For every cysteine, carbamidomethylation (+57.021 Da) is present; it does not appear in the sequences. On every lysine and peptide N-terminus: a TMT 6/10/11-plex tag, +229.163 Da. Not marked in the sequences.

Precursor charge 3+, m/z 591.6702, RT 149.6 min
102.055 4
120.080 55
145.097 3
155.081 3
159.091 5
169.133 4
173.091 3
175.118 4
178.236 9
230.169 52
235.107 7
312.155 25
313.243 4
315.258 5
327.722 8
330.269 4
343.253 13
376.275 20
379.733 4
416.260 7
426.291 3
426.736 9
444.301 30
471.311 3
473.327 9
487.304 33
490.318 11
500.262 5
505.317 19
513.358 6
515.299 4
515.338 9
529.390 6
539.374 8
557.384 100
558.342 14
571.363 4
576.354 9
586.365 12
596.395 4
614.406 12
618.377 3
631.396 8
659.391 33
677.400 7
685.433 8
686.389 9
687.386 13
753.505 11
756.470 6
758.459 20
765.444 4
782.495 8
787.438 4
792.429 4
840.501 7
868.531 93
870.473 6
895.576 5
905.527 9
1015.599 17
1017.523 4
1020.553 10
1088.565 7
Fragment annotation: 230.169 (tag ion); 343.253 (b(1)); 586.365 (y(6)); 686.389 (b(4)); 685.433 (y(7)); 1088.565 (b(8)); 416.260 (y(4)); 756.470 (y(8)); 870.473 (b(6)-H2O); 315.258 (a(1)); 571.363 (b(3)); 1017.523 (b(7)); 175.118 (y(1)); 787.438 (b(5)); 102.055 (E immonium)
Proposed peptides:
- LDLDTTEAVVAGIAR, fairly confident
Modifications: only the fixed ones; Elemental formula: C74[13C]4H134N19[15N]O26; Error: +0.3 ppm; Bond coverage: 9 of 14; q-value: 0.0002; Protein's organism: Felis catus

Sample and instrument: This one is from Felis catus. Recorded for this sample: material: kidney cortex. The sample was digested using trypsin. Instrument used: Orbitrap Fusion Lumos.